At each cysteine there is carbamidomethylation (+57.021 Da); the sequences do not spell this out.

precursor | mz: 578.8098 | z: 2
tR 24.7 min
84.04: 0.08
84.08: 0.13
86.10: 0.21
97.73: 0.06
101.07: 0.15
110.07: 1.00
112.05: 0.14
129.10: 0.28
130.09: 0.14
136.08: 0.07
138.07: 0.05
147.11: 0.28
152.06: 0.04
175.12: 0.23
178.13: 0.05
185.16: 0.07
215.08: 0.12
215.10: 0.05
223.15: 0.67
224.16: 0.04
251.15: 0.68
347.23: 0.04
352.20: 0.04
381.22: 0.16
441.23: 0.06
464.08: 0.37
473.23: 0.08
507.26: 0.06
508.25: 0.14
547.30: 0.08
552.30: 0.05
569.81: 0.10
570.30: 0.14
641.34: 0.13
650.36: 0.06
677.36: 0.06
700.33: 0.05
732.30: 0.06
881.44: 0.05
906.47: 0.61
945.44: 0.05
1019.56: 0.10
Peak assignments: y1 +K (147.11), y3 +TV (347.23), y4 +C (507.26), y6 +AV (677.36), y8 +TQ (906.47), y9 +L (1019.56), b2 +HL (251.15), b3 +T (352.20), b6 +QAV (650.36), y1-18 (129.10), y1-17 (130.09), a2 (223.15), p-18^2 (569.81), p-17^2 (570.30), immonium Q-17 (84.04), immonium K-17 (84.08), immonium L/I (86.10), immonium Q (101.07), immonium H (110.07)
Call: HLTQAVCTVK
Match confidence: confident
Modifications: only the fixed ones
Theoretical neutral mass: 1155.6070 Da
Precursor error: -1.7 ppm
Share of listed intensity explained: 69%
Cleavages seen: 7 of 9

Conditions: Sample source (organism): Homo sapiens. Sample details: strain: M9-ENL1; material: cell lysate; extract: neutravidin pull-down with biotinylated micheliolide probe. The sample was digested using trypsin. Spectra were recorded on Q Exactive Plus using HCD fragmentation.